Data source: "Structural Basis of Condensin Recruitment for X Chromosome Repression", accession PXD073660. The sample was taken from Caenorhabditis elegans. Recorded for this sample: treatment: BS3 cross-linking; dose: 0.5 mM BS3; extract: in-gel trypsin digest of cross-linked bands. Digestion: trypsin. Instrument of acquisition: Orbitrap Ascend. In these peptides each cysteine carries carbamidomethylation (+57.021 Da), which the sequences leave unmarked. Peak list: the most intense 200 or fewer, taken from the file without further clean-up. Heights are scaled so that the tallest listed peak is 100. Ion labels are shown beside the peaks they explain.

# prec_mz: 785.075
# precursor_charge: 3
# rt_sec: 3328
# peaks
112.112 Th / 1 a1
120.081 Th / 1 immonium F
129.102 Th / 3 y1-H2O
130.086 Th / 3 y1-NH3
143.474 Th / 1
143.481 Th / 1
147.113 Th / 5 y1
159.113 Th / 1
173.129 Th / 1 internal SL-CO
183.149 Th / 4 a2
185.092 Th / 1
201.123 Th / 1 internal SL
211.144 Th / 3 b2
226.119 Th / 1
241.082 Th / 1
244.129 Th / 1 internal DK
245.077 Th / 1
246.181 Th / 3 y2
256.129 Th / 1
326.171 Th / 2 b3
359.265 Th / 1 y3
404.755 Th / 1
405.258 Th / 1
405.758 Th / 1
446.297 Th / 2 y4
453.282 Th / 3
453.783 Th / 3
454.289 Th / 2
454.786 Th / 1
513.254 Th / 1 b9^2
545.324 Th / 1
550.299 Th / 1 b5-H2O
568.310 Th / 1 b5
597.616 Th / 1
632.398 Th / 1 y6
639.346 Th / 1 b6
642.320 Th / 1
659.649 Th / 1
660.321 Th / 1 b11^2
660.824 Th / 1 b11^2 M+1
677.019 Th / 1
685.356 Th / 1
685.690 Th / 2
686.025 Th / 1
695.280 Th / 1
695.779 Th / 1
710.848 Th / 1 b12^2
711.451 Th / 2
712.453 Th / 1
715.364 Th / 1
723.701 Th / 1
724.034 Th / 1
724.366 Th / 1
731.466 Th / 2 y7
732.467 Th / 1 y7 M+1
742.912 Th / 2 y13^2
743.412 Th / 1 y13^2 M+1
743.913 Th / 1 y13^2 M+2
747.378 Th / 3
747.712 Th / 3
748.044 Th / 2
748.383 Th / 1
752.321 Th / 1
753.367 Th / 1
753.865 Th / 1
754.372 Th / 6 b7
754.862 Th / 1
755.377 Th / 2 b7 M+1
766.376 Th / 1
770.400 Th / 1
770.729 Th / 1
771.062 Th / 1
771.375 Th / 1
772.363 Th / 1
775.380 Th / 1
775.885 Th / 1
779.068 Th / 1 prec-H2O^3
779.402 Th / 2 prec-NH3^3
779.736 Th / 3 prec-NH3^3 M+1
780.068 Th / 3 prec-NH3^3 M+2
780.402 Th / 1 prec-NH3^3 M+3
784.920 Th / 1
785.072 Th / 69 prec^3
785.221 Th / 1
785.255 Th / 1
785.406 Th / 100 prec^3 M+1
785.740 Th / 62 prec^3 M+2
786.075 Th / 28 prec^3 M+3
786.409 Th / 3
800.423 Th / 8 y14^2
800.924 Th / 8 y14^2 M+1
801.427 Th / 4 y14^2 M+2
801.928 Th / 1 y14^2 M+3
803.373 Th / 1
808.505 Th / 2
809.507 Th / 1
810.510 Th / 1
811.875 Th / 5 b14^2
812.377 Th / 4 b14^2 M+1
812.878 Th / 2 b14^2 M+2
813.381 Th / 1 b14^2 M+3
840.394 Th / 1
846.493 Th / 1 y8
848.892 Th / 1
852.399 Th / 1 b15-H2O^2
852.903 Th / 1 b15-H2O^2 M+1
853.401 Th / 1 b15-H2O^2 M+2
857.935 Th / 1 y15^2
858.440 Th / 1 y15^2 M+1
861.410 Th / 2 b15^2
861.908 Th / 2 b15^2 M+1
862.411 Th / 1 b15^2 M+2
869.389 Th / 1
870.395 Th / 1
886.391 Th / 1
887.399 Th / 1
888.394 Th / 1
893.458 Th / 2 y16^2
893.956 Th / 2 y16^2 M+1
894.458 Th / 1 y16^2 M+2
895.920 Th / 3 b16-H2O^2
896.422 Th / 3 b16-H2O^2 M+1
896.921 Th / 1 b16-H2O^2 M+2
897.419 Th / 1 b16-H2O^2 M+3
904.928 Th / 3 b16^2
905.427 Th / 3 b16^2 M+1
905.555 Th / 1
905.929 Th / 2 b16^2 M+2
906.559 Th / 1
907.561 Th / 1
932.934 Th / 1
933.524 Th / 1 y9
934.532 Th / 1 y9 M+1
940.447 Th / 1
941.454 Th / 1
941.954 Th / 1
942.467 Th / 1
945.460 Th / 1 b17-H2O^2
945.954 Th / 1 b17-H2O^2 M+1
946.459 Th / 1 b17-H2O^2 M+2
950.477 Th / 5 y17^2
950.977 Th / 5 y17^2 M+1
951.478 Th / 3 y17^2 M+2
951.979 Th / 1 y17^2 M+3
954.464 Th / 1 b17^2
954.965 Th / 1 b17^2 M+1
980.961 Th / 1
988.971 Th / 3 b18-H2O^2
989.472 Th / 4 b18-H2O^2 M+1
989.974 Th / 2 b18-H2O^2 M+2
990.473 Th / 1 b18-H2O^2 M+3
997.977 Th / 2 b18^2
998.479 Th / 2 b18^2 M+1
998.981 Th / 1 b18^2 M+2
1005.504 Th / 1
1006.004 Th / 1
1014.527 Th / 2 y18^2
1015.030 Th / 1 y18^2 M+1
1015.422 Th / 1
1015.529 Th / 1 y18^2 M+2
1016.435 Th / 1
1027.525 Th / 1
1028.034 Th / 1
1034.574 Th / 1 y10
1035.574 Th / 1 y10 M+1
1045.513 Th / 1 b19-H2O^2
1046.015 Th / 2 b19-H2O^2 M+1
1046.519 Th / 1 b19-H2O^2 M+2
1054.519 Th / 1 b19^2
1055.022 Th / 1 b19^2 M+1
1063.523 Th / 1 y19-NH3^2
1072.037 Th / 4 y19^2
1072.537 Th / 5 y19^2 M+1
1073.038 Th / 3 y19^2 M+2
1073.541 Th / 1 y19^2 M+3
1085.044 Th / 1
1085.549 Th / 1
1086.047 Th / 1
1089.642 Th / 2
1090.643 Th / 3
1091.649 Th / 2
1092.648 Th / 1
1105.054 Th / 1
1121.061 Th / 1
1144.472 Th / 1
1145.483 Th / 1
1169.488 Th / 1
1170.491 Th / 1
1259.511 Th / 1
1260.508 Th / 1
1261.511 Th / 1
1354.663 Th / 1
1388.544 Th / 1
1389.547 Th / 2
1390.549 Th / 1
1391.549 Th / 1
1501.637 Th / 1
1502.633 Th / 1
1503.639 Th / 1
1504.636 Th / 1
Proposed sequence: [Delta:H(2)C(2)]-IADKNADDRFFTSDVSVSLVK - 85% or anything else - 15%
Modified residues: an acetaldehyde adduct on the N-terminus; From protein: Condensin complex subunit dpy-26 (dpy-26, G5EGE9); Taxon: Caenorhabditis elegans; Measured neutral mass: 2352.203 Da